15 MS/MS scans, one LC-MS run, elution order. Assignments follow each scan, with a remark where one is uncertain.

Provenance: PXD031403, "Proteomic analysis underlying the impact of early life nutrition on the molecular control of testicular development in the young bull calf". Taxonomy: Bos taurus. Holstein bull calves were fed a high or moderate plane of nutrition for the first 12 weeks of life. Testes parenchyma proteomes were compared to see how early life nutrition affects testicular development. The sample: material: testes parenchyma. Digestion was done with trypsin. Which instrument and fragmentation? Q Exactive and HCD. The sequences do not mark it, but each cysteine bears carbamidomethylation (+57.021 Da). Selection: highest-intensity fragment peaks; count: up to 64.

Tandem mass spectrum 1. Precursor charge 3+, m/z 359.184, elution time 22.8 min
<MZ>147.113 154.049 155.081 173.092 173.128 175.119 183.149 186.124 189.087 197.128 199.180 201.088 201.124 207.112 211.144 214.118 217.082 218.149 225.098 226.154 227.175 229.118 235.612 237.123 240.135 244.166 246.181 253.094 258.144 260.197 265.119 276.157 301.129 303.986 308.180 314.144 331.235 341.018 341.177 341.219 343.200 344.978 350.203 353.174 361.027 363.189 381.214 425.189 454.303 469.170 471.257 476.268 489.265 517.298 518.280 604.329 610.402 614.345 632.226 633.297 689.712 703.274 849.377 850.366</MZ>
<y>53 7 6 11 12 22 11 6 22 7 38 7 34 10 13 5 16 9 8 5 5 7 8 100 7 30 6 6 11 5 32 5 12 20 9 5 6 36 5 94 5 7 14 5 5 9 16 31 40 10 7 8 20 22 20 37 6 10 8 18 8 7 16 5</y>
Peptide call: LISEDHYAK, almost certain, 98%
Calculated mass: 1074.5346 Da
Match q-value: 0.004
Assignments: y1 = 147.113; a2 = 199.180; y2-NH3 = 201.124; y7^2 = 425.189; y4 = 518.280; y5 = 633.297; y7 = 849.377; y3 = 381.214; internal SEDH = 469.170; y2 = 218.149; b2 = 227.175

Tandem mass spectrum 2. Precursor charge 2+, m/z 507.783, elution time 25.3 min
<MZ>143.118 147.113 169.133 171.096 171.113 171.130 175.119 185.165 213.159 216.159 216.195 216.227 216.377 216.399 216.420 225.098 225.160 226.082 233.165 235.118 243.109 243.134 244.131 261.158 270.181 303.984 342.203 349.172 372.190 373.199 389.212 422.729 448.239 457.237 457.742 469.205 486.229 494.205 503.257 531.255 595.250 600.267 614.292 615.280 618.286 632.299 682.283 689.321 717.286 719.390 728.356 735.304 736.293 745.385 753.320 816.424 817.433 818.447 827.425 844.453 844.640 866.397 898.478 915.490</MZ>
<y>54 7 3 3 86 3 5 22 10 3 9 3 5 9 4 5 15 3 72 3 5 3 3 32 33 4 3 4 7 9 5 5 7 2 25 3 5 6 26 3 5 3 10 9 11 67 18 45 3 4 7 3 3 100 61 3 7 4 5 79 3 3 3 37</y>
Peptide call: VAVLENQNK, almost certain, 99%
Calculated mass: 1013.5506 Da
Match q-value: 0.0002
Assignments: y6 = 745.385; b2 = 171.113; y7 = 844.453; y5 = 632.299; a2 = 143.118; y8 = 915.490; b3 = 270.181; y2 = 261.158; y4 = 503.257; internal VL-CO = 185.165; y5-H2O = 614.292; internal VL = 213.159; y5-NH3 = 615.280; y6^2 = 373.199; y6-NH3 = 728.356; y1 = 147.113; y3-NH3 = 372.190; y7-NH3 = 827.425; internal NQ = 243.109; y7^2 = 422.729; y3 = 389.212; y4-NH3 = 486.229; internal VLE = 342.203; y2-NH3 = 244.131; internal LE = 243.134
Probable second peptide in the scan: FIASTGM[Oxidation]DR (2+), giving y1 = 175.119; y4 = 494.205; y5 = 595.250; y6 = 682.283; y7 = 753.320

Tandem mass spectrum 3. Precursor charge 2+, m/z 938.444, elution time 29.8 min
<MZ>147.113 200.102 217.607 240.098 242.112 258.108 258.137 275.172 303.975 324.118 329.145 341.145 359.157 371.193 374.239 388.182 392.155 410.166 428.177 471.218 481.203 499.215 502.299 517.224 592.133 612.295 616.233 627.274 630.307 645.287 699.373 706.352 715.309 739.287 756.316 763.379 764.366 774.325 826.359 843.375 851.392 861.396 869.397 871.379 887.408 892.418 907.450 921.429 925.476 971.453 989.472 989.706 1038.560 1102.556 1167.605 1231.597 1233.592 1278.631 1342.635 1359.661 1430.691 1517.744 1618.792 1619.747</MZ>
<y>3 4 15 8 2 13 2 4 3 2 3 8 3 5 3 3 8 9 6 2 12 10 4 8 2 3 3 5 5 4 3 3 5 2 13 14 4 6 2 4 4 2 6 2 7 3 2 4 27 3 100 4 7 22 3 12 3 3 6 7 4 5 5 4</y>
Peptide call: EQTSAQELPEGGM[Oxidation]QVQK, almost certain, 99%
Calculated mass: 1874.8680 Da
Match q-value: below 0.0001
Assignments: y9 = 989.472; y9-CH4SO = 925.476; y10 = 1102.556; y7 = 763.379; b7-H2O = 756.316; b2 = 258.108; y11 = 1231.597; b5-H2O = 499.215; b5 = 517.224; b2-H2O = 240.098; b3-H2O = 341.145; y12 = 1359.661; b8 = 887.408; y10-CH4SO = 1038.560; b4-H2O = 428.177; b7 = 774.325; b8-H2O = 869.397; y12-NH3 = 1342.635; internal QEL = 371.193; b6-H2O = 627.274; y14 = 1517.744; y15 = 1618.792; y13 = 1430.691; y2 = 275.172; b6 = 645.287; y4 = 502.299; internal AQ = 200.102; y9-H2O = 971.453; y3 = 374.239; internal QTSA = 388.182; internal AQE = 329.145; y8 = 892.418; y6 = 706.352; b3 = 359.157; y11-CH4SO = 1167.605; y1 = 147.113

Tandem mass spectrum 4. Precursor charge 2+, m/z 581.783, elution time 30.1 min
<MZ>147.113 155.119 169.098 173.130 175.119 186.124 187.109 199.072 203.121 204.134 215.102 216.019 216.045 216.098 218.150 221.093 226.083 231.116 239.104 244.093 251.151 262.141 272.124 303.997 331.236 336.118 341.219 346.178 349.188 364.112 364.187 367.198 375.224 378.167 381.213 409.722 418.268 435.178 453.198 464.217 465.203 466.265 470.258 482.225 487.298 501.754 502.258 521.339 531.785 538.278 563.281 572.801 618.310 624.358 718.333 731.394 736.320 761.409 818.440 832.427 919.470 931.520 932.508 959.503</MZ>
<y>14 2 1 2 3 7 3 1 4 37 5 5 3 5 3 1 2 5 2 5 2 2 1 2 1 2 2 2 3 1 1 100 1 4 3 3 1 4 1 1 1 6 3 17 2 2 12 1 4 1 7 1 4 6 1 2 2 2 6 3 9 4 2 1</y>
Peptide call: NESTIDQIDK, highly likely, 90%
Calculated mass: 1161.5513 Da
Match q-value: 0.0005
Assignments: y1 = 147.113; y8 = 919.470; a2 = 216.098; b2 = 244.093; y5 = 618.310; y6 = 731.394; y2 = 262.141; b2-H2O = 226.083; y3 = 375.224

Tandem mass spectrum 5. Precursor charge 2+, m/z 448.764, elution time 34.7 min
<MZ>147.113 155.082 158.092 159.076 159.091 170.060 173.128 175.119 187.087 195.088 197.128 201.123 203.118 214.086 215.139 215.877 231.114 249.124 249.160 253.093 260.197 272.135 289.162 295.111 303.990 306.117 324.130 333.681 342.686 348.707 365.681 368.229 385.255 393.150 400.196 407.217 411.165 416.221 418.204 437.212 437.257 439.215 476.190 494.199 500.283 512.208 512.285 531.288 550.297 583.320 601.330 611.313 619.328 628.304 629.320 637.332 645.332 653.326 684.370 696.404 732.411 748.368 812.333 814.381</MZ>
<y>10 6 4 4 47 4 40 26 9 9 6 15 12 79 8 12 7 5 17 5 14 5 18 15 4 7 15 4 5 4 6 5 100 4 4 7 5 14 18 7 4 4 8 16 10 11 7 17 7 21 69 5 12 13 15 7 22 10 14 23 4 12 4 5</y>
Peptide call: SLLAHDLK, almost certain, 99%
Calculated mass: 895.5127 Da
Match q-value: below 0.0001
Assignments: a2 = 173.128; y6 = 696.404; y5 = 583.320; b2 = 201.123; y2 = 260.197; y1 = 147.113; y4 = 512.285; b6 = 637.332; b7-H2O = 732.411; y6^2 = 348.707
Probable second peptide in the scan: HGESTWNLENR (3+), giving y1 = 175.119; b2 = 195.088; y2 = 289.162; b3 = 324.130; b4 = 411.165; y3 = 418.204; b5 = 512.208; y4 = 531.288; y5 = 645.332; b7 = 812.333

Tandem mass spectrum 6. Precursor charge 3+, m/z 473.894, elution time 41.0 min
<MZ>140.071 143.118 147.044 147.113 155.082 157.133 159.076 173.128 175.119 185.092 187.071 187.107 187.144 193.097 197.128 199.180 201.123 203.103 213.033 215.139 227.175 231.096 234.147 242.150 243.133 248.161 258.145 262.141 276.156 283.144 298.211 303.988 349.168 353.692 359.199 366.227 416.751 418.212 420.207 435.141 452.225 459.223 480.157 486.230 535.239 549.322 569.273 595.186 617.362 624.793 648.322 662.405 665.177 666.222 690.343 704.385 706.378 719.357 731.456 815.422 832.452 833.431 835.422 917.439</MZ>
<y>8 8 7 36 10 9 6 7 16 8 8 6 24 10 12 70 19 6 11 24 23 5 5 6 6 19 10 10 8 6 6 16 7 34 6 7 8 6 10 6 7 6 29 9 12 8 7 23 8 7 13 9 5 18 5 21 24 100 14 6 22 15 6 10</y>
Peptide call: GPQGYGFNLHSDK, highly likely, 90%
Calculated mass: 1418.6579 Da
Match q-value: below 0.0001
Assignments: y1 = 147.113; y2 = 262.141; y8 = 917.439; b2 = 155.082; y4 = 486.230; y11-NH3^2 = 624.793; y3 = 349.168; y10^2 = 569.273; b3 = 283.144; y8^2 = 459.223
Probable second peptide in the scan: IIALDGDTK (2+), giving b2 = 227.175; y2 = 248.161; b3 = 298.211; y4 = 420.207; y5 = 535.239; y6 = 648.322; y7 = 719.357

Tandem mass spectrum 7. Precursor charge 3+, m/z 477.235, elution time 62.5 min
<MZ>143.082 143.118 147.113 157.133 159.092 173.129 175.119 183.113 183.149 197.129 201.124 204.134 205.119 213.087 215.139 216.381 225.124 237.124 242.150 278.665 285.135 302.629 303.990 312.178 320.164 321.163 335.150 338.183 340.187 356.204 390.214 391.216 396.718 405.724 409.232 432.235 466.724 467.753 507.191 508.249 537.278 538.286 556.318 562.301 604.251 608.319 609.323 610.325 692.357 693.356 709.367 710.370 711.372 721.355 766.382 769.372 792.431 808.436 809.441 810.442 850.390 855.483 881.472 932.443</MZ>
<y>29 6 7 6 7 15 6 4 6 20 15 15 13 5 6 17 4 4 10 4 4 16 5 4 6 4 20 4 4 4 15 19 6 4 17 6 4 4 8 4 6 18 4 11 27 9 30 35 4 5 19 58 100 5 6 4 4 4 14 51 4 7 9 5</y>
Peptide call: ELSIHFVPGDCR, highly likely, 90%
Calculated mass: 1428.6820 Da
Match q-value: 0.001
Assignments: y5 = 604.251; y2 = 335.150; b6-H2O = 709.367; y5^2 = 302.629; b5-H2O = 562.301; a2 = 215.139; y1 = 175.119; b7-H2O = 808.436; b2-H2O = 225.124; y7 = 850.390

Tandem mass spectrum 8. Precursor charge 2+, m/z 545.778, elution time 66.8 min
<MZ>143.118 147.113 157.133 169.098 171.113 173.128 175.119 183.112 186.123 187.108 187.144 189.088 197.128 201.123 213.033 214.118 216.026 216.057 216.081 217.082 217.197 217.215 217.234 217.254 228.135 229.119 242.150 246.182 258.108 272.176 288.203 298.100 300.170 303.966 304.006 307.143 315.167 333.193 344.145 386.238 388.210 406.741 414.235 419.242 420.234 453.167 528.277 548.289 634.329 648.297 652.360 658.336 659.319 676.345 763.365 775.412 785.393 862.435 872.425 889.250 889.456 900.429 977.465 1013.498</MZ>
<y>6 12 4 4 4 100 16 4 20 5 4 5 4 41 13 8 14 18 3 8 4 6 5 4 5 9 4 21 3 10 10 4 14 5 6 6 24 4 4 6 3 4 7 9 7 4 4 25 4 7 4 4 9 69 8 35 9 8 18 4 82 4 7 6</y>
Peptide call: IDVEDVLCK, highly likely, 90%
Calculated mass: 1089.5376 Da
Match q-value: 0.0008
Assignments: a2 = 201.123; y1 = 147.113; b2 = 229.119; y7 = 862.435; y6 = 763.365; y8 = 977.465; y3 = 420.234; y2 = 307.143; y5 = 634.329
Probable second peptide in the scan: SLNVQEMLR (2+), giving y1 = 175.119; y2 = 288.203; b3 = 315.167; b4 = 414.235; y3 = 419.242; y4 = 548.289; y5 = 676.345; y6 = 775.412; y7 = 889.456

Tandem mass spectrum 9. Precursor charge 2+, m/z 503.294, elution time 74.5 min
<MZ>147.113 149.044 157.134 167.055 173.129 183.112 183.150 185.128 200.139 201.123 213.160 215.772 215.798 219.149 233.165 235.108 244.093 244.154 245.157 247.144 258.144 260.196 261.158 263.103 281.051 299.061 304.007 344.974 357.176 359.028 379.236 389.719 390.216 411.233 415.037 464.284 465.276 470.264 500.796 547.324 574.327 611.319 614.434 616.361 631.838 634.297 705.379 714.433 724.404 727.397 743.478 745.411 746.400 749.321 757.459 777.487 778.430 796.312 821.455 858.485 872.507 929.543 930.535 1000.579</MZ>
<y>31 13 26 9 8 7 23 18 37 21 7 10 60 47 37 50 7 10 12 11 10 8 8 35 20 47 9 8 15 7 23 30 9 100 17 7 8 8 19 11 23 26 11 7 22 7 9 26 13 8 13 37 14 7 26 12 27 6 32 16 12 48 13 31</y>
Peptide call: LAPIM[Oxidation]FGIK, almost certain, 99%
Calculated mass: 1004.5729 Da
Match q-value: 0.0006
Assignments: y7^2 = 411.233; y7 = 821.455; y1 = 147.113; y7-CH4SO = 757.459; a2 = 157.134; y5 = 611.319; y7-CH4SO^2 = 379.236; b2 = 185.128; b7 = 746.400; y6 = 724.404; y5-CH4SO = 547.324; y2 = 260.196; y4 = 464.284
Probable second peptide in the scan: VFDFAGEEVRVIK (3+), giving b2 = 247.144; y5 = 614.434; y6 = 743.478; y8 = 929.543; y9 = 1000.579

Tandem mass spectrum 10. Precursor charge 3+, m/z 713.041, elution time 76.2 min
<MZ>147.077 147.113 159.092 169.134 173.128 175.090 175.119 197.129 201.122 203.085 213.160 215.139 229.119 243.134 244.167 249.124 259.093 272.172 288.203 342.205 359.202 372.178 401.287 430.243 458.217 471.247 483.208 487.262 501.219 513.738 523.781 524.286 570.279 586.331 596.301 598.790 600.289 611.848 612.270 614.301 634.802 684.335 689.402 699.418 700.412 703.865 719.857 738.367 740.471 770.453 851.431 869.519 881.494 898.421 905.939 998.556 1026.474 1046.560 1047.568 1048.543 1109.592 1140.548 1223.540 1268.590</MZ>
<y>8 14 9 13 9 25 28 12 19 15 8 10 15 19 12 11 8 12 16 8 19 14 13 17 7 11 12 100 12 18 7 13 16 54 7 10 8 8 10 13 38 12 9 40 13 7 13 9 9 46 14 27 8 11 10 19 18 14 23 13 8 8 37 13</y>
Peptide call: LLHSADTCQLEVALVGASPR, almost certain, 99%
Calculated mass: 2136.0997 Da
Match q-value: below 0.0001
Assignments: y5 = 487.262; y6 = 586.331; y8 = 770.453; y7 = 699.418; b11^2 = 634.802; y1 = 175.119; y9 = 869.519; y3 = 359.202; internal LE = 243.134; y10 = 998.556; internal EV-CO = 201.122; b9^2 = 513.738; b9 = 1026.474; y4 = 430.243; b10^2 = 570.279; internal EV = 229.119; b11 = 1268.590; b13^2 = 719.857; b12^2 = 684.335; y2 = 272.172; b8 = 898.421; internal LE-CO = 215.139; b7 = 738.367; internal LEV = 342.205; y12-NH3^2 = 611.848; internal LV = 213.160

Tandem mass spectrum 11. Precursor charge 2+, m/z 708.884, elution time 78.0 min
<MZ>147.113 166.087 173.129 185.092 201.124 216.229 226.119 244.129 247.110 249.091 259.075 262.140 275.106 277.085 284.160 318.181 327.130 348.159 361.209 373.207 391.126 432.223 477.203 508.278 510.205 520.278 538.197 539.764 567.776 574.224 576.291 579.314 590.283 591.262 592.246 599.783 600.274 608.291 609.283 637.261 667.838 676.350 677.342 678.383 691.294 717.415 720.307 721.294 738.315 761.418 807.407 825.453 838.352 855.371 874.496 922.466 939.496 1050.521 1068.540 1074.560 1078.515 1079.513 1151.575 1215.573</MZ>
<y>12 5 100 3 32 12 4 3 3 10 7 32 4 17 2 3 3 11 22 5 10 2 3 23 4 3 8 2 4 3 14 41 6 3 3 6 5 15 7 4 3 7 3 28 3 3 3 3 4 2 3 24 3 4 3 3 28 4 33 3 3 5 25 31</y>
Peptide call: ITQEDIESILQK, about even, 60%
Assignments: y1 = 147.113; y9 = 1074.560; y6 = 717.415
Probable second peptide in the scan: TVM[Oxidation]ENFVAFVDK (2+), giving b2 = 201.124; y2 = 262.140; b3 = 348.159; y3 = 361.209; b4 = 477.203; y4 = 508.278; y5 = 579.314; y6 = 678.383; b6 = 738.315; y7 = 825.453; y8 = 939.496; y9 = 1068.540; y10 = 1215.573

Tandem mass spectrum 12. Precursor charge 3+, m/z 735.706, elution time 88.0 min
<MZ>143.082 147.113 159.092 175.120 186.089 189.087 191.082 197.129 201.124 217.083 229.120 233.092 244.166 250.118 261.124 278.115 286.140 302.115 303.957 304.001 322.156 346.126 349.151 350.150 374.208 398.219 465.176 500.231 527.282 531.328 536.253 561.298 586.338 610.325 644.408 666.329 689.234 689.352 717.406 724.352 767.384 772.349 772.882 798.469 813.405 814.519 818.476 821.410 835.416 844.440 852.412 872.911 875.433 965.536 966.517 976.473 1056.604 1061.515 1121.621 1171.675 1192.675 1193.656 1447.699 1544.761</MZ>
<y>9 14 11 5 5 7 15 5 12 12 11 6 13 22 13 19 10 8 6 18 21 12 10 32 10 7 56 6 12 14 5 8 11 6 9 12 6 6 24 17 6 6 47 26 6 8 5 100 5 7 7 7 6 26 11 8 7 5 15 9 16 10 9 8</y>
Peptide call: ETSVTPSNM[Oxidation]WGGQGLLGVSIR, highly likely, 90%
Calculated mass: 2204.0896 Da
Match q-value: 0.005
Assignments: y5 = 531.328; immonium W = 159.092; y6 = 644.408; y8 = 814.519; y16^2 = 844.440; b5-H2O = 500.231; y1 = 175.120
Probable second peptide in the scan: YWDVPPPGFEHITPMQYK (3+), giving y1 = 147.113; b2 = 350.150; b3 = 465.176; y5 = 666.329; y6 = 767.384; y13 = 1544.761

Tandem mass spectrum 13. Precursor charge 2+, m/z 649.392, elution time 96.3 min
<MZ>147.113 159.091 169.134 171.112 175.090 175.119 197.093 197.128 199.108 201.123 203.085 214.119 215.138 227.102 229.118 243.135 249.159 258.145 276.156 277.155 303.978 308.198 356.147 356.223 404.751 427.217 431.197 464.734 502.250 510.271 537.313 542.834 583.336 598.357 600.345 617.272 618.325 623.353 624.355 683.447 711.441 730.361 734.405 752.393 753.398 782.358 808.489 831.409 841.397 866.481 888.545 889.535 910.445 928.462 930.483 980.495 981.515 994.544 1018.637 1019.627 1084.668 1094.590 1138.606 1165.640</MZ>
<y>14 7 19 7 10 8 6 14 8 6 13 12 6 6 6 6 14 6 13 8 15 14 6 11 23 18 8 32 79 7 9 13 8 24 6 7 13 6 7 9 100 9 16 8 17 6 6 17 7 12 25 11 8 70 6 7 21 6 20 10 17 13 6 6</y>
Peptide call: VNPVTALTLLEK, highly likely, 90%
Calculated mass: 1296.7653 Da
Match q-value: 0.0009
Assignments: y8 = 888.545; y10 = 1084.668; y1 = 147.113; y2 = 276.156; y10^2 = 542.834; b2 = 214.119; b2-NH3 = 197.093; y2-H2O = 258.145
Probable second peptide in the scan: KADIGLLPPLPTLDPEEK (3+), giving y4 = 502.250; b6 = 598.357; b7 = 711.441; y6 = 730.361; b8 = 808.489; y7 = 831.409; y8 = 928.462; b10 = 1018.637; y10 = 1138.606

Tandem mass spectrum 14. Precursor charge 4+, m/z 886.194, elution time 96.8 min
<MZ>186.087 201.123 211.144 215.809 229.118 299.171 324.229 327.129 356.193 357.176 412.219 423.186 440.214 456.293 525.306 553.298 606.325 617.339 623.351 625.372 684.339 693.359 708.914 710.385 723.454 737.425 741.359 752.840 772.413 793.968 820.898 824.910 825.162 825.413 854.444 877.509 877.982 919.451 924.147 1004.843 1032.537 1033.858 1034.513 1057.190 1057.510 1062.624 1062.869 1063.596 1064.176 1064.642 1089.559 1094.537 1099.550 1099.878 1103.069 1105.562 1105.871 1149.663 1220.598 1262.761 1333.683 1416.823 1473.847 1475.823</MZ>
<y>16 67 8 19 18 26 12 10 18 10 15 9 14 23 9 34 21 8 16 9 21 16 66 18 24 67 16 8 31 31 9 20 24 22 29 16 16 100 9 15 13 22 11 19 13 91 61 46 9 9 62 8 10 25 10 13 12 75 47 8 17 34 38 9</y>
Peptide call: DLQSSNQLSNHIASLFHEDQIYRIDHYLGK, about even, 60%
Assignments: a2 = 201.123; y13^2 = 825.413; b2 = 229.118; b3 = 357.176; y5 = 617.339; y18-NH3^2 = 1094.537
Probable second peptide in the scan: NALGPGLSPELGPLPALR (2+), giving b2 = 186.087; b3 = 299.171; b4 = 356.193; y4 = 456.293; b7 = 623.351; b8 = 710.385; y7 = 723.454; y10 = 1062.624; y11 = 1149.663; y14 = 1416.823; y15 = 1473.847

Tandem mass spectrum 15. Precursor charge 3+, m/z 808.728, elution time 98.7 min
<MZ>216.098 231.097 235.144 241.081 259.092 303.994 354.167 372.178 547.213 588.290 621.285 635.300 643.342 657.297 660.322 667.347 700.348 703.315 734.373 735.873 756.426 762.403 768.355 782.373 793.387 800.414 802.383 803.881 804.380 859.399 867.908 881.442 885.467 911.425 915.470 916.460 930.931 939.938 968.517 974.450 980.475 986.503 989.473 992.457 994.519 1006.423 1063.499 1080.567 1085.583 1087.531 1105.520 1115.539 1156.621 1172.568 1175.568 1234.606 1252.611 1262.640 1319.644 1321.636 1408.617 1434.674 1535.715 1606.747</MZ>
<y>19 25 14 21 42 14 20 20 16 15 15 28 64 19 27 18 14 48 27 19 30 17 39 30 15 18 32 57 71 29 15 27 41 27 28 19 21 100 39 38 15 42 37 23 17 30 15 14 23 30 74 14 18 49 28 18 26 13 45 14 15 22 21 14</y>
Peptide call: HGGELYFSDVYASLELPEEIR, almost certain, 99%
Calculated mass: 2423.1645 Da
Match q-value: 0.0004
Assignments: b17^2 = 939.938; y5 = 643.342; y7 = 885.467; b9 = 1006.423; y6 = 756.426; y9 = 1085.583; b17-H2O^2 = 930.931; internal EEI-H2O = 354.167; internal EEI = 372.178; b6 = 657.297; y10 = 1156.621; b13-H2O = 1408.617; y19^2 = 1115.539